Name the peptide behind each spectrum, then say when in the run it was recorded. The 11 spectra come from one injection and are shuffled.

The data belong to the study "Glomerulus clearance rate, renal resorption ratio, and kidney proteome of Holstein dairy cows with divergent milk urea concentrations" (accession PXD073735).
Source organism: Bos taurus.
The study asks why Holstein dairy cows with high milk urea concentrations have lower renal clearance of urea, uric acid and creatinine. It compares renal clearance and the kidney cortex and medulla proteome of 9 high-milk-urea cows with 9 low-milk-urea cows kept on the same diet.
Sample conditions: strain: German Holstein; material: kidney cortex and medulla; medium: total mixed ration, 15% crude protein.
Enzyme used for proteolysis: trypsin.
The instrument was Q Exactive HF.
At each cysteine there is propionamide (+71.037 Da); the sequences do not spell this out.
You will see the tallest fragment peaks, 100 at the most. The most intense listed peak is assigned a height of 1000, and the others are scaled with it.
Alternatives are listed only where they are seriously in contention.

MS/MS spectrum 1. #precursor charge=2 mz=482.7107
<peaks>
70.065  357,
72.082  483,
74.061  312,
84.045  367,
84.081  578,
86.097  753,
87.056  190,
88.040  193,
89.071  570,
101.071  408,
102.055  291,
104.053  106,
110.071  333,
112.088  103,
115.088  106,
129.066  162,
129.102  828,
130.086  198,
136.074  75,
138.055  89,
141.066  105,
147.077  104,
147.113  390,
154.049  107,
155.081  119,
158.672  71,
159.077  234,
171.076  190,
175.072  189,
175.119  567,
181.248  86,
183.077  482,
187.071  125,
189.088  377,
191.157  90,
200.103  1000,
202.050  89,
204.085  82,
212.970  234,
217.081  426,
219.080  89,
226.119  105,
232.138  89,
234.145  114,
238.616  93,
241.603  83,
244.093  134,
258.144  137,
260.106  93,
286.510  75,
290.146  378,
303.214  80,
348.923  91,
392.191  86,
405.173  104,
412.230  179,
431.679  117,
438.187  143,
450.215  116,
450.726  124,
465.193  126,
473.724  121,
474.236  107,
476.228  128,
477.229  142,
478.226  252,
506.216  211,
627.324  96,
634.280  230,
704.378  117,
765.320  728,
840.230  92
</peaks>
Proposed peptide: AQMQTDDR
Chance of being right: 99%
Annotated peaks: imm T = 74.06 | imm Q-NH3 = 84.05 | imm D = 88.04 | imm Q = 101.07 | imm M = 104.05 | imm R-NH3 = 112.09 | y1 = 175.12 | b2-NH3 = 183.08 | b2 = 200.10 | y2 = 290.15 | y3 = 405.17 | y7-H2O(2+) = 438.19 | y4 = 506.22 | y5 = 634.28 | y6 = 765.32
Elution time: 8.7 minutes

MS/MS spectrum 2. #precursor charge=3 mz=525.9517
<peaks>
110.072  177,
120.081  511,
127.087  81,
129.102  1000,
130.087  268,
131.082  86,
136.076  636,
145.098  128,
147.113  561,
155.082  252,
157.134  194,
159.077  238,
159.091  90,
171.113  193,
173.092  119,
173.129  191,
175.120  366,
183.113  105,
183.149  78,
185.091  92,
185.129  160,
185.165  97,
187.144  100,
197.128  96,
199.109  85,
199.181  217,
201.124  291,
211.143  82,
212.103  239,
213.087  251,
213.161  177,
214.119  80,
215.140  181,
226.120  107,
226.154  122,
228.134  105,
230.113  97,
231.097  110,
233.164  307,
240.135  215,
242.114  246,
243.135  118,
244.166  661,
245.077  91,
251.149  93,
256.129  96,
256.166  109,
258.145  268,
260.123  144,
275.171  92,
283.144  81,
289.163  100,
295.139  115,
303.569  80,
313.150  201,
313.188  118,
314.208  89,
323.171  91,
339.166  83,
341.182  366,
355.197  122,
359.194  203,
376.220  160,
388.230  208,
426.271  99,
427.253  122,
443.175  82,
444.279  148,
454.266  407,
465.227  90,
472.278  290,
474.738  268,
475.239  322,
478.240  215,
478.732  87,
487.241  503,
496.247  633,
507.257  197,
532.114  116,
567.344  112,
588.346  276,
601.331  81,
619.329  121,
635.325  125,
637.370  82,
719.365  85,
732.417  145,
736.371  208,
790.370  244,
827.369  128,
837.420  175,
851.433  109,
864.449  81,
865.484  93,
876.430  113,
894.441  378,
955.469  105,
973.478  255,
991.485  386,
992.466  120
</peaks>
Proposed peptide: TGTVLIPGTTQMTQK
Chance of being right: 99%
Annotated peaks: y1-H2O = 129.10 | y1-NH3 = 130.09 | a2 = 131.08 | y1 = 147.11 | b2 = 159.08 | b3-H2O = 242.11 | PGT internal = 256.13 | y2-NH3 = 258.15 | b3 = 260.12 | y2 = 275.17 | TVL internal = 314.21 | b4-H2O = 341.18 | b4 = 359.19 | y3 = 376.22 | a5 = 444.28 | b5-H2O = 454.27 | b5 = 472.28 | y9-H2O(2+) = 487.24 | y9(2+) = 496.25 | y4 = 507.26 | b6-H2O = 567.34 | y5 = 635.33 | y6 = 736.37 | y7 = 837.42 | y8-H2O = 876.43 | y8 = 894.44 | y9-H2O = 973.48 | y9 = 991.49
Elution time: 45.1 minutes

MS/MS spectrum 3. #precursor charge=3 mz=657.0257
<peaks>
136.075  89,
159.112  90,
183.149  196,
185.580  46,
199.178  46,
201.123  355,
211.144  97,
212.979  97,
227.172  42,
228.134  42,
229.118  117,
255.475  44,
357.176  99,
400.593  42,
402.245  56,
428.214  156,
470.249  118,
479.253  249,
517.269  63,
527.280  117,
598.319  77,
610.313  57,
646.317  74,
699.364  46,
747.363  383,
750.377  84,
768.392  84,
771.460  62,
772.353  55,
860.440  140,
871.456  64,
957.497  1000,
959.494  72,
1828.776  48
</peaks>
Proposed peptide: DIQAVATSLLPLTEDNLR
Chance of being right: 99%
Annotated peaks: LP-CO internal = 183.15 | a2 = 201.12 | LP internal = 211.14 | NL internal = 228.13 | b2 = 229.12 | b3 = 357.18 | y3 = 402.25 | b4 = 428.21 | y8-H2O(2+) = 470.25 | y8(2+) = 479.25 | y4 = 517.27 | b5 = 527.28 | b6 = 598.32 | y5 = 646.32 | b7 = 699.36 | y6 = 747.36 | b8-H2O = 768.39 | y7 = 860.44 | y8 = 957.50
Elution time: 81.4 minutes

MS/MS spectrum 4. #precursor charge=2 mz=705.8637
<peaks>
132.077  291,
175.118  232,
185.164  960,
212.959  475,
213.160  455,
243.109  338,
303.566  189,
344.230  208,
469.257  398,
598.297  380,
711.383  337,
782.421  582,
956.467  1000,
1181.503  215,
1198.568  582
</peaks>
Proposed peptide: LVNQCALEFFR
Chance of being right: 99%
Annotated peaks: y1 = 175.12 | a2 = 185.16 | b2 = 213.16 | NQ internal = 243.11 | y3 = 469.26 | y4 = 598.30 | y5 = 711.38 | y6 = 782.42 | y7 = 956.47 | y9 = 1198.57
Elution time: 62.4 minutes

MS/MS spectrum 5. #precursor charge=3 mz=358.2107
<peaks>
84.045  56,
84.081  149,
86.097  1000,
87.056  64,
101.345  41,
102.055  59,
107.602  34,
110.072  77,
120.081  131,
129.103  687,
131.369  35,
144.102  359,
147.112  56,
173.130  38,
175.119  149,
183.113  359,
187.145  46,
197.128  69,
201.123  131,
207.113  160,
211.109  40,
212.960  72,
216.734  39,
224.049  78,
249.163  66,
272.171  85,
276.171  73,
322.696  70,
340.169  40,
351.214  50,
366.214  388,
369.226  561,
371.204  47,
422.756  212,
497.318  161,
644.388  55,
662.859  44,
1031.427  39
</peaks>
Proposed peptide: EVLSFKPPR
Chance of being right: 99%
Annotated peaks: imm E-H2O = 84.05 | imm K-NH3 = 84.08 | imm L/I = 86.10 | a1 = 102.06 | imm F = 120.08 | y1 = 175.12 | a2 = 201.12 | b2-H2O = 211.11 | y4(2+) = 249.16 | y2 = 272.17 | FK internal = 276.17 | y5(2+) = 322.70 | y3-H2O = 351.21 | y6(2+) = 366.21 | y3 = 369.23 | y7(2+) = 422.76 | y4 = 497.32 | y5 = 644.39
Elution time: 37.3 minutes

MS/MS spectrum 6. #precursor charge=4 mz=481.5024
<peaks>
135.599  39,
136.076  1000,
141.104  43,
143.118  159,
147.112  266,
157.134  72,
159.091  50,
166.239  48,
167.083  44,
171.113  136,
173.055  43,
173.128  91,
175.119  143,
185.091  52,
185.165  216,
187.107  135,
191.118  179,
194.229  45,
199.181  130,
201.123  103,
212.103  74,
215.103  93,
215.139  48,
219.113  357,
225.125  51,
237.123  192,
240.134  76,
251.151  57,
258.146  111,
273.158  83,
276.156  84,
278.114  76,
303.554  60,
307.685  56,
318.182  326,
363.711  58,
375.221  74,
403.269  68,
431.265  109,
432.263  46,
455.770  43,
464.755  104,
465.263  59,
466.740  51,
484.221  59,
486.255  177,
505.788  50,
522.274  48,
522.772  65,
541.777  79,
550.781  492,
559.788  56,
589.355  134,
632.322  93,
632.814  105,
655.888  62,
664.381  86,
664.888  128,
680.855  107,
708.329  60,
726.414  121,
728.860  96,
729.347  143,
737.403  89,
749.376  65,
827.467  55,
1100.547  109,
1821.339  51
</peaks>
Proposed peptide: FAVLQTYGDTTHTLVEK
Chance of being right: 99%
Annotated peaks: imm Y = 136.08 | AV-CO internal = 143.12 | y1 = 147.11 | AV internal = 171.11 | GD internal = 173.06 | a2 = 191.12 | TL internal = 215.14 | b2 = 219.11 | y2-H2O = 258.15 | y2 = 276.16 | b3 = 318.18 | y6(2+) = 363.71 | y3 = 375.22 | a4 = 403.27 | b4 = 431.27 | y8(2+) = 464.76 | y9(2+) = 522.27 | y10-H2O(2+) = 541.78 | y10(2+) = 550.78 | y5 = 589.36 | y11(2+) = 632.32 | y6 = 726.41 | y7 = 827.47 | y10 = 1100.55
Elution time: 52.6 minutes

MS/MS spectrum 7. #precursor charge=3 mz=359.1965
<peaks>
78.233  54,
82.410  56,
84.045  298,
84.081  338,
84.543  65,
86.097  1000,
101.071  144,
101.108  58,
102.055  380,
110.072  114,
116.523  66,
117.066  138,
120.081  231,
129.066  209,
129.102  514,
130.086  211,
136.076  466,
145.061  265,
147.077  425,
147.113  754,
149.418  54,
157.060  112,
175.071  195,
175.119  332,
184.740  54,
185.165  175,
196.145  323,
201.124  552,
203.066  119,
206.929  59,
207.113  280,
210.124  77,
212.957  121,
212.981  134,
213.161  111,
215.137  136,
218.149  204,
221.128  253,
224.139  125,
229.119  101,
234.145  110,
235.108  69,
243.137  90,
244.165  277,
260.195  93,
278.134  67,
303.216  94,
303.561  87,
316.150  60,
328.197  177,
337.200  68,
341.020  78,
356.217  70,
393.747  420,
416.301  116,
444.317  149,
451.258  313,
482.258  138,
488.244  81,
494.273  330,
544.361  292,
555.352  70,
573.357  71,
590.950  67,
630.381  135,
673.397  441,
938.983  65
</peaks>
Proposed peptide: SSDLEQLRK
Chance of being right: 99%
Annotated peaks: imm E-H2O = 84.05 | imm K-NH3 = 84.08 | imm L/I = 86.10 | imm Q = 101.07 | imm K = 101.11 | imm E = 102.06 | y1-H2O = 129.10 | y1-NH3 = 130.09 | a2 = 147.08 | y1 = 147.11 | b2-H2O = 157.06 | b2 = 175.07 | y2 = 303.22 | SDL internal = 316.15 | y5-H2O(2+) = 328.20 | y5(2+) = 337.20 | y6(2+) = 393.75 | y3 = 416.30 | y7(2+) = 451.26 | y4 = 544.36 | y5 = 673.40
Elution time: 19.4 minutes

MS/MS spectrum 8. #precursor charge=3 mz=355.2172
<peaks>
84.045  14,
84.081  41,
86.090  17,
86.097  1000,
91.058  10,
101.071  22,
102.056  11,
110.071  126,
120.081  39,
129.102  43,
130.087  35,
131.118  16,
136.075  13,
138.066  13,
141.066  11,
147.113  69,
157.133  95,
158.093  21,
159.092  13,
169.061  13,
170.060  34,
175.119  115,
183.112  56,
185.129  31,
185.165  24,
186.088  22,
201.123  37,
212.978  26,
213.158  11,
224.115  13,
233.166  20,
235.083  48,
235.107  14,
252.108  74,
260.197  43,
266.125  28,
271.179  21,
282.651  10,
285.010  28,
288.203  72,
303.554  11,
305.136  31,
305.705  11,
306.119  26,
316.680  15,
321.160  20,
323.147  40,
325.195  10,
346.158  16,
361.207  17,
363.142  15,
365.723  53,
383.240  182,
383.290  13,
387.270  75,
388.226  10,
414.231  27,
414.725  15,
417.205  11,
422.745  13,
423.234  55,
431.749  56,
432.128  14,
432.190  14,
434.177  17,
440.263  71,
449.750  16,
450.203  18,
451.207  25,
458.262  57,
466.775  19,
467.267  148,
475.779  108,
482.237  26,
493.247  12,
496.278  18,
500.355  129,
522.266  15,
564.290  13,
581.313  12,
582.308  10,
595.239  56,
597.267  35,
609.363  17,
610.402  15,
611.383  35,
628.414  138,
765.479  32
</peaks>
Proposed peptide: LANHQLVLR
Chance of being right: 99%
Annotated peaks: imm Q-NH3 = 84.05 | imm L/I = 86.10 | imm Q = 101.07 | imm H = 110.07 | a2 = 157.13 | y1-NH3 = 158.09 | y1 = 175.12 | b2 = 185.13 | LV-CO internal = 185.17 | AN internal = 186.09 | LV internal = 213.16 | NH-CO internal = 224.12 | NH internal = 252.11 | HQ internal = 266.13 | a3 = 271.18 | b5(2+) = 282.65 | y2 = 288.20 | ANH internal = 323.15 | y6(2+) = 383.24 | y3 = 387.27 | y7-NH3(2+) = 431.75 | y7(2+) = 440.26 | ANHQ internal = 451.21 | y8-NH3(2+) = 467.27 | y8(2+) = 475.78 | y4 = 500.36 | b5 = 564.29 | y5-NH3 = 611.38 | y5 = 628.41 | y6 = 765.48
Elution time: 23.6 minutes

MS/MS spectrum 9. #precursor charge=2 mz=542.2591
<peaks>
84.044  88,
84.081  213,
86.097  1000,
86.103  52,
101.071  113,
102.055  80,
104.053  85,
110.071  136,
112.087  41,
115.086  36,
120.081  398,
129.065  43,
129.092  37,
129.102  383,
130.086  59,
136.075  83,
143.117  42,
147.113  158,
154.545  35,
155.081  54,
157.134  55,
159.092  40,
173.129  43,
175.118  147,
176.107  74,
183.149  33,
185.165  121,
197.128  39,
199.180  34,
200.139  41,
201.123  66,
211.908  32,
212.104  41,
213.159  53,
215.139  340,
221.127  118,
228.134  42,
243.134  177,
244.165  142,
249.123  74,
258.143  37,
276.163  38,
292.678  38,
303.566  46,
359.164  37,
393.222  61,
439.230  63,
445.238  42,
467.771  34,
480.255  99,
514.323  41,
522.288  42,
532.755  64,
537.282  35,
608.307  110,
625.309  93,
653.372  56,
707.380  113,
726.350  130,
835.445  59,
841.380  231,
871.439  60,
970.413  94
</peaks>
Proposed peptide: LEDTWYTR
Chance of being right: 99%
Annotated peaks: imm E-H2O = 84.04 | imm L/I = 86.10 | imm E = 102.06 | imm R-NH3 = 112.09 | imm Y = 136.08 | imm W = 159.09 | y1 = 175.12 | a2 = 215.14 | b2 = 243.13 | y2 = 276.16 | y3 = 439.23 | y4 = 625.31 | y5 = 726.35 | y6 = 841.38 | y7 = 970.41
Looks chimeric with: FTQNLSAFR [z=2] - b2 = 249.12 | y3 = 393.22 | y4 = 480.26 | y6 = 707.38 | y7 = 835.45
Elution time: 39.7 minutes

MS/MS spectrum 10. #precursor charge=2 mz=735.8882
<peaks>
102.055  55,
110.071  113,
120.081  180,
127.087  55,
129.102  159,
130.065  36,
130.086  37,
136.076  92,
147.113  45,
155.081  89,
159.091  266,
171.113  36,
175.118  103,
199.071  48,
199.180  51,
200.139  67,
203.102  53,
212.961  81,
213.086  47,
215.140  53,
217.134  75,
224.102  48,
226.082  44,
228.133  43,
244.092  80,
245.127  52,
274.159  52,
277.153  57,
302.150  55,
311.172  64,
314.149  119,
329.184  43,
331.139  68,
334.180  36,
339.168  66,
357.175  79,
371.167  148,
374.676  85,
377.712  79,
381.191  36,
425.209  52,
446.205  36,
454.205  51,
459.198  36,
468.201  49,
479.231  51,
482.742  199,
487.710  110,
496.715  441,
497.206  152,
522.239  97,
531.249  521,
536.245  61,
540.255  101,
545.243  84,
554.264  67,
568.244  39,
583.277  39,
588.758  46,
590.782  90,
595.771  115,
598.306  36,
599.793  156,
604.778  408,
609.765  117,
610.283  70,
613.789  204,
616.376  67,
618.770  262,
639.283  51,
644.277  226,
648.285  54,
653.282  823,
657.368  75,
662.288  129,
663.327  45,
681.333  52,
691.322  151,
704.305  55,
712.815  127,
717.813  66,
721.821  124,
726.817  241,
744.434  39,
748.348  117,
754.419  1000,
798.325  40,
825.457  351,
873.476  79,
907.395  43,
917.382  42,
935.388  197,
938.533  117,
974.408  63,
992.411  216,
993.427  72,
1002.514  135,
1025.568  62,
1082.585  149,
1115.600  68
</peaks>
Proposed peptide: TTWGSLAPPLGNTR
Chance of being right: 99%
Annotated peaks: imm W = 159.09 | y1 = 175.12 | b2 = 203.10 | WGS internal = 331.14 | b3-H2O = 371.17 | y7(2+) = 377.71 | b4 = 446.21 | y6 = 657.37 | y7 = 754.42 | y8 = 825.46 | y9 = 938.53 | y10 = 1025.57 | y11 = 1082.59
Elution time: 55.9 minutes

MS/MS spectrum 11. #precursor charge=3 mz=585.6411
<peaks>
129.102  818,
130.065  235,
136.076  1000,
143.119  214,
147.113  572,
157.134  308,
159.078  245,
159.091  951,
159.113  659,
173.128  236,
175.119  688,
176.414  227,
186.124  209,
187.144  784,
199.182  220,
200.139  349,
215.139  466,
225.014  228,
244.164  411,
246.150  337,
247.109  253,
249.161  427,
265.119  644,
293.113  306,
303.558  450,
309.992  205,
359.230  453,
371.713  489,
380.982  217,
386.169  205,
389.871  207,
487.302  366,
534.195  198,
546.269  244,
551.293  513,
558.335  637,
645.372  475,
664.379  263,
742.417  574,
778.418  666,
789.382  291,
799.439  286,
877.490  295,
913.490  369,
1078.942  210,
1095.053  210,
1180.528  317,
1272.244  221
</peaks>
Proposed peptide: TLQEQLENGPSAQLAR
Chance of being right: 99%
Annotated peaks: y1 = 175.12 | a2 = 187.14 | b2 = 215.14 | y7(2+) = 371.71 | QEQ internal = 386.17 | y4 = 487.30 | y5 = 558.34 | y6 = 645.37 | y7 = 742.42 | y8 = 799.44 | y9 = 913.49 | b11-NH3 = 1180.53
Elution time: 46.7 minutes